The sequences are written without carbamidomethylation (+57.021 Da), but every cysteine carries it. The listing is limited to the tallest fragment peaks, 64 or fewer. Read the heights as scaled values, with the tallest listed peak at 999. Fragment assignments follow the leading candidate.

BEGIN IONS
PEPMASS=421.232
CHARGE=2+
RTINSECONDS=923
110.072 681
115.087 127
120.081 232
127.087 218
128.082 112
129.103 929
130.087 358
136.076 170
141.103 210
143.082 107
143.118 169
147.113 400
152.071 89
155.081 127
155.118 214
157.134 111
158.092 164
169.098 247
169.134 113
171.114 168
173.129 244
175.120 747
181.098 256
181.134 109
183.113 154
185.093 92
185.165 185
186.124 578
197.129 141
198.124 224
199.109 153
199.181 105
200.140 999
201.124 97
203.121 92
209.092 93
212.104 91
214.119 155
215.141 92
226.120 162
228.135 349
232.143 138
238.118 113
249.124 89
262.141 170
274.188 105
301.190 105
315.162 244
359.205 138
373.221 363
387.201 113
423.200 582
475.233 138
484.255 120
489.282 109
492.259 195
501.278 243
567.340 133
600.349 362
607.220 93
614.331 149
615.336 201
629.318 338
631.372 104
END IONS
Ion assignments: 200.140 [a2], 175.120 [y1], 228.135 [b2], 158.092 [y1-17], 614.331 [y5], 387.201 [y3]
What it could be:
* LNINPDR | 0.55
* none of these | 0.45
Neutral mass: 840.449 Da

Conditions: The digestion used trypsin. Which instrument and fragmentation? Q Exactive HF-X and HCD.